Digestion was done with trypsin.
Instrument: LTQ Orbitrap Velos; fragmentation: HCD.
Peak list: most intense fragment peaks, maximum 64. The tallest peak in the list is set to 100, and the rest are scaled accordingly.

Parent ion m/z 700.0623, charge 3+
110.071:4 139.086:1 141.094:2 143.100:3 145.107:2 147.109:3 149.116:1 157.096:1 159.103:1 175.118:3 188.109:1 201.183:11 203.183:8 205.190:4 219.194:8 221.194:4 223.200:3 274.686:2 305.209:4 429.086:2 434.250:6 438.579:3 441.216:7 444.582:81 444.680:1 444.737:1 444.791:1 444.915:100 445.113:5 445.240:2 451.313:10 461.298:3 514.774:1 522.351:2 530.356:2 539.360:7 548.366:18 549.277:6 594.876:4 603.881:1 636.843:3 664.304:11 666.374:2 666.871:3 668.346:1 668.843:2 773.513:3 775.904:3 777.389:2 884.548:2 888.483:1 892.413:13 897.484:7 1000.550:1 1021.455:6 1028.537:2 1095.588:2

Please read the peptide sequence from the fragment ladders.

Precursor m/z = 700.0623, charge = 3+, neutral mass = 2097.165 Da.

b ions in order from the N-terminus, measured from a proton (1.007):
b1 434.250: +433.243 = E with the terminal +304.21
b2 549.277: +115.027 = D
b3 664.304: +115.027 = D
b4 777.389: +113.085 = L/I
b5 892.413: +115.024 = D
b6 1021.455: +129.042 = E
Last b ion to MH+ minus water: 1058.71 = unidentified residues

Reading, N- to C-terminus: (+304.21)-EDDLDE[gap 1058.71] (unresolved stretches are given as masses). Any L could be I.

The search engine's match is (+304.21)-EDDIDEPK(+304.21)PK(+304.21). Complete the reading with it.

1058.71 = PK(+304.21)PK(+304.21) (calculated 1058.706)
The whole peptide comes to 2097.172 Da, against 2097.165 measured.

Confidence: secure, 99%
Marked peaks: 451.31 -> y1 +K(+304.21), 548.37 -> y2 +P, 274.69 -> y2 2+, 539.36 -> y4 2+ +PK(+304.21), 603.88 -> y5 2+ +E, 434.25 -> b1 +(+304.21)-E, 549.28 -> b2 +D, 664.30 -> b3 +D, 777.39 -> b4 +I, 892.41 -> b5 +D, 1021.46 -> b6 +E, 775.90 -> b8 2+ +PK(+304.21), 530.36 -> y2-H2O, 594.88 -> y5-H2O 2+, 305.21 -> intact tag